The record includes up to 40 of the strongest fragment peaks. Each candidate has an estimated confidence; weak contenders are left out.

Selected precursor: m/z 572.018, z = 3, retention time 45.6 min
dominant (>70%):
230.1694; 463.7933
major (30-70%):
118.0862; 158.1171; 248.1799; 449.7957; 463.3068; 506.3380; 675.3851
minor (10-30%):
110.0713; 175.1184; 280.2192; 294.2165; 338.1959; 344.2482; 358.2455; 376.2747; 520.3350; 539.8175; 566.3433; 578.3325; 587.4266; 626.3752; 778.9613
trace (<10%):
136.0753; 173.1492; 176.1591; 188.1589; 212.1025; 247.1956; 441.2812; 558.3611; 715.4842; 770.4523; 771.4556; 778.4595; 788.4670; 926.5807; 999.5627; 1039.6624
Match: [TMT6plex]-K[TMT6plex]QPNLPDSK[TMT6plex] [99%]
Matched intensity: 57% | Cleavages seen: 7 of 8 | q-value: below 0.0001 | Protein: ATPase family gene 2 protein homolog A (Afg2a, Q3UMC0) | Protein positions: 582-590 | Taxon: Mus musculus | Stretches of unproven order: P3-N4
Fragment matches: 212.10 = int PN, 230.17 = whole tag, 294.22 = b1++, 338.20 = y4++, 358.25 = b2++, 376.27 = y1, 463.31 = y2, 463.79 = b4++, 520.34 = b5++, 566.34 = precursor-NH3+++, 578.33 = y3, 587.43 = b1, 626.38 = b7++, 675.39 = y4, 715.48 = b2, 770.45 = y5-H2O, 788.47 = y5, 926.58 = b4, 999.56 = y7, 1039.66 = b5

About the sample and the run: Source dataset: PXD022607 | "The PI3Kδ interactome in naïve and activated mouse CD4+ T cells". The sample was obtained from Mus musculus. The proteins had been digested by trypsin. The mass spectrometer used was Q Exactive Plus, with HCD as the fragmentation method.